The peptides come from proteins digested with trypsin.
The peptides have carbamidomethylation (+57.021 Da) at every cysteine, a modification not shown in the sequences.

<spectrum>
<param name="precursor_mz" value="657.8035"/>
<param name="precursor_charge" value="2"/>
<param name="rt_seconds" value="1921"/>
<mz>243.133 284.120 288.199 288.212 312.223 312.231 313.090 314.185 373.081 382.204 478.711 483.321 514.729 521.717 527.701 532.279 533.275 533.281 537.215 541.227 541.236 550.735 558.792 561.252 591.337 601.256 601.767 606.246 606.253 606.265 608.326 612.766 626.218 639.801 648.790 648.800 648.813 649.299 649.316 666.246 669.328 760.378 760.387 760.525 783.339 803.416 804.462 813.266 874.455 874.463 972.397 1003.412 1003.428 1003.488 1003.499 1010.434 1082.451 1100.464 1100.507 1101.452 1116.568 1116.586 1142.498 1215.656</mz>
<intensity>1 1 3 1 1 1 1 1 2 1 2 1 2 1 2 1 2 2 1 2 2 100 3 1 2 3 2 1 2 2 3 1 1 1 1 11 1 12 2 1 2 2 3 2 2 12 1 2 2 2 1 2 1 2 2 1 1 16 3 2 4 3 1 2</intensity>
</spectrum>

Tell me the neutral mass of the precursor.
The expression (m/z − 1.00728) × 2 evaluates to 1313.592 Da.

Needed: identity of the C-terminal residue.
Arginine, symbol R.

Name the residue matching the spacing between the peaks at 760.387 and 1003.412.
The gap comes to 243.025. The residue that fits is tyrosine (Y) with phosphorylation, residue mass 243.030.

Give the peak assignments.
internal EL 243.133 | y2 288.199 | internal Y(+79.97)E 373.081 | y4 532.279 | b4-H2O 537.215 | y8^2 550.735 | y9^2 601.256 | precursor-H2O^2 648.800 | precursor-NH3^2 649.299 | b5-H2O 666.246 | y6 760.387 | b6 783.339 | internal PY(+79.97)EVDE 813.266 | y7 1003.412 | y8-H2O 1082.451 | y8 1100.464

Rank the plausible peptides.
1. LTPY(+79.97)EVDELR (0.99)

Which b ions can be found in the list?
b6.

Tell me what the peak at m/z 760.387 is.
m/z 760.387 is y6: the last 6 residues (EVDELR), charge 1+.

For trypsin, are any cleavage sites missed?
No missed sites.